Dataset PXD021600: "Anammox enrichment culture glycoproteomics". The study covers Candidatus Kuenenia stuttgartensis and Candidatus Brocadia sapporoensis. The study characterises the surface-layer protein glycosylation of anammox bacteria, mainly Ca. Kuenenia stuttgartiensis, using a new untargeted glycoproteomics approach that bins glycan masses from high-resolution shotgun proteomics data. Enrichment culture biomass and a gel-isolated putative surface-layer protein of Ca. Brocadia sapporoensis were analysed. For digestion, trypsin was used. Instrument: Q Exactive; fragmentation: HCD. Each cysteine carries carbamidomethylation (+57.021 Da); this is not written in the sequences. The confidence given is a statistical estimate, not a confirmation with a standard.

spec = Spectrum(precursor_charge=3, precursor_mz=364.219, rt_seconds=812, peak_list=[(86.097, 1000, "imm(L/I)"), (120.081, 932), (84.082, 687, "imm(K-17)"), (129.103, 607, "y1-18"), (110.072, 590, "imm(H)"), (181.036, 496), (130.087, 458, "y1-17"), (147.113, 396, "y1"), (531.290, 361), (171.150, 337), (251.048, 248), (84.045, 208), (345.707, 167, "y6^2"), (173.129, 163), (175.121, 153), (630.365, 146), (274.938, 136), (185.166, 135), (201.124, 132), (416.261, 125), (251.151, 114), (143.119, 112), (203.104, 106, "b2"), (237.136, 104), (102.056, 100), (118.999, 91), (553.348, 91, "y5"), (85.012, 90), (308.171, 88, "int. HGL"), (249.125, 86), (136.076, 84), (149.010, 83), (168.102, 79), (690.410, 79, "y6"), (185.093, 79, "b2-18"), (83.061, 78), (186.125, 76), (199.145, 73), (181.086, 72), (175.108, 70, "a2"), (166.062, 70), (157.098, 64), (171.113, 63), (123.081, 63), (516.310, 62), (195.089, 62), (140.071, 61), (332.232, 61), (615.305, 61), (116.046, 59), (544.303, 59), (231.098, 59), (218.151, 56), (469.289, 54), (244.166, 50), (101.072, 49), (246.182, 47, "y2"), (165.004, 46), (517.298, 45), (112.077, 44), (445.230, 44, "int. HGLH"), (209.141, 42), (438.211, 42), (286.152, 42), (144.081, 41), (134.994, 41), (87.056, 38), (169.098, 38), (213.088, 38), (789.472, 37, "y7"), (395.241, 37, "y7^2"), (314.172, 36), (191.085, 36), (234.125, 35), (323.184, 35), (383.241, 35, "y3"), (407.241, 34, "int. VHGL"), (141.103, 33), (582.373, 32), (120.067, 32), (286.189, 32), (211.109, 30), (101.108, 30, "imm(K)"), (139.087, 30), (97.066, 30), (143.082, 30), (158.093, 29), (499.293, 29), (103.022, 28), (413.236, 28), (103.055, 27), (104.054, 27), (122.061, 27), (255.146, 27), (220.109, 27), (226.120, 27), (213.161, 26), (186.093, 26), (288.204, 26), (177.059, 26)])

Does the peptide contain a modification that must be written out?
The answer is no.

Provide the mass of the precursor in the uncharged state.
1089.635 Da, where the mass equals 3 times (m/z − 1.00728).

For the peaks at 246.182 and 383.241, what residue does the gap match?
With a residue mass of 137.059, histidine (H) matches the gap of 137.059.

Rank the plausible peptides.
TTVVHGLHVK, near certain